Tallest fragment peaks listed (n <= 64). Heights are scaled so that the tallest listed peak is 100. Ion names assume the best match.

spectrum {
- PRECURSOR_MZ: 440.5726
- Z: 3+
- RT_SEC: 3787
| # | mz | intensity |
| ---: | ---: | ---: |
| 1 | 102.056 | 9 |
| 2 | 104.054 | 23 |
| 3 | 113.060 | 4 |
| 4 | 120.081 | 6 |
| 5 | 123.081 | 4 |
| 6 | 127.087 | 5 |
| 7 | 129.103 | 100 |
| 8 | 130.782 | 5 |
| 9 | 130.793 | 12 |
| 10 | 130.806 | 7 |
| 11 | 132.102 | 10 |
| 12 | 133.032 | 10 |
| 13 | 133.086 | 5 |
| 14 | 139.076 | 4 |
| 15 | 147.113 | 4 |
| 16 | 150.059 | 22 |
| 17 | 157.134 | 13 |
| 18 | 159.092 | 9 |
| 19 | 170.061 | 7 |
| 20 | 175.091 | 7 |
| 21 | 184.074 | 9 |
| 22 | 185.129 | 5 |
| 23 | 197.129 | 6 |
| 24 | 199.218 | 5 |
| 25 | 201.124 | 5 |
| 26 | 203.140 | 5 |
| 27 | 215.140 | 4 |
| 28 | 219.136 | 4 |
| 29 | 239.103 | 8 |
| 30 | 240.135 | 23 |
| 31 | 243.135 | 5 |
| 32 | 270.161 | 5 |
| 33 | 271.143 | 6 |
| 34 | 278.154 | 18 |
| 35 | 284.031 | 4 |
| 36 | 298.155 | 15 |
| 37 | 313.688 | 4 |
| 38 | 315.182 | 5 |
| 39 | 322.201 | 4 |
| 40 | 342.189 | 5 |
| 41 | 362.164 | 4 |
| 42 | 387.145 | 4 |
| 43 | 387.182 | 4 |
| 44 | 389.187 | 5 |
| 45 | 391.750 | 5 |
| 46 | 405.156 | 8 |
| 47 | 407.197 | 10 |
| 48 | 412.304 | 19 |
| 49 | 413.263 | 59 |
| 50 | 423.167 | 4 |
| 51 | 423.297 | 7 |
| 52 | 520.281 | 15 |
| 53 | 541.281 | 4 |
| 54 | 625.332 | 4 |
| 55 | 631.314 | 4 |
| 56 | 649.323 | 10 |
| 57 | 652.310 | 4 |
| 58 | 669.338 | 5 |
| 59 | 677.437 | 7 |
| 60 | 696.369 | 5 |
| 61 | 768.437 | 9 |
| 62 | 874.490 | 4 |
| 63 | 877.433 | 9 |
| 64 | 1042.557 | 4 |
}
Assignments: 150.059: y1+ +M, 278.154: y2+ +K, 407.197: y3+ +E, 520.281: y4+ +L, 649.323: y5+ +E, 877.433: y7+ +DI, 315.182: b2+ +KW, 1042.557: b8+, 389.187: y3-H2O+, 631.314: y5-H2O+, 298.155: b2-NH3+, 541.281: b4-NH3+, 271.143: b4-NH3++, 102.056: Imm-E, 104.054: Imm-M, 159.092: Imm-W
Peptide call: KWKDIELEKM - very high, 99%
Modified residues: none | Mass error: +0.3 ppm | Bonds covered: 7 of 9 | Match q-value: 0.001 | Source protein: ADP-ribosylation factor GTPase-activating protein 1 (ARFGAP1, Q8N6T3) | Residues: 66-75 | Species: Homo sapiens | Stretches of unproven order: K1-W2, D4-I5

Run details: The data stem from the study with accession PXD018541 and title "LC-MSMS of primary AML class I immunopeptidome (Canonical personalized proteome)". The sample is from Homo sapiens. Recorded for this sample: material: leukemic blasts; clinical group: acute myeloid leukemia; extract: MHC class I peptides. The workflow contained no protease digestion step. Note that the instrument was Q Exactive HF.